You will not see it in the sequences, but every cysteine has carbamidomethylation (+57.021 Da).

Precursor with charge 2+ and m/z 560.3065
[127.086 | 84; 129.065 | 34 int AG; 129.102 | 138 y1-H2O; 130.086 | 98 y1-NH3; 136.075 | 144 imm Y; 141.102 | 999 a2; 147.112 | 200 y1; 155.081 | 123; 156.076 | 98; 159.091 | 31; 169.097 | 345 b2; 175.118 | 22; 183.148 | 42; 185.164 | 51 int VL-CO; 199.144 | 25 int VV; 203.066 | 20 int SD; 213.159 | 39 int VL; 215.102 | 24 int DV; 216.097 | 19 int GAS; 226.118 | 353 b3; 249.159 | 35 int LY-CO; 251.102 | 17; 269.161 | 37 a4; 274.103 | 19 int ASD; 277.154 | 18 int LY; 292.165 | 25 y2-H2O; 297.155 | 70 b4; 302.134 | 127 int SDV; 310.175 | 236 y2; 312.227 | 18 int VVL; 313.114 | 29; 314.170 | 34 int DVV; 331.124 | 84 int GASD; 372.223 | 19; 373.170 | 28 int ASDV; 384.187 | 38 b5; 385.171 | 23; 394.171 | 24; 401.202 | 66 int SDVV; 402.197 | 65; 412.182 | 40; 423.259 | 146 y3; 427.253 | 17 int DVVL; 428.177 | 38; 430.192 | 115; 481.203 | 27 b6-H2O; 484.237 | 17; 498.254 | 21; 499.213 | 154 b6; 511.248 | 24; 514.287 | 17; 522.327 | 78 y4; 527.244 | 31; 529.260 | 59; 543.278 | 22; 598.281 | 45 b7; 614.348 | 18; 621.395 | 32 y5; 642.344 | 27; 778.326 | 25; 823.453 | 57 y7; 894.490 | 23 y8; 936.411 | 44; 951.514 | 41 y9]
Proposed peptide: (+26)-AAGASDVVLYK
Estimated confidence: 0.90
Competing matches: none in contention
PTMs: an acetaldehyde adduct on the N-terminus
Matched intensity: 79%
From protein: Phenylalanine--tRNA ligase beta subunit (FARSB, Q9NSD9)
Position in protein: 54-64

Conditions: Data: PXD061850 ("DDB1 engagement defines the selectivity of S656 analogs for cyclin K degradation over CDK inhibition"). The sample was prepared from Homo sapiens. Sample details: strain: OCI-AML5; material: cells. Cleaved with trypsin. For these measurements the instrument was Q Exactive HF and fragmentation was done by HCD.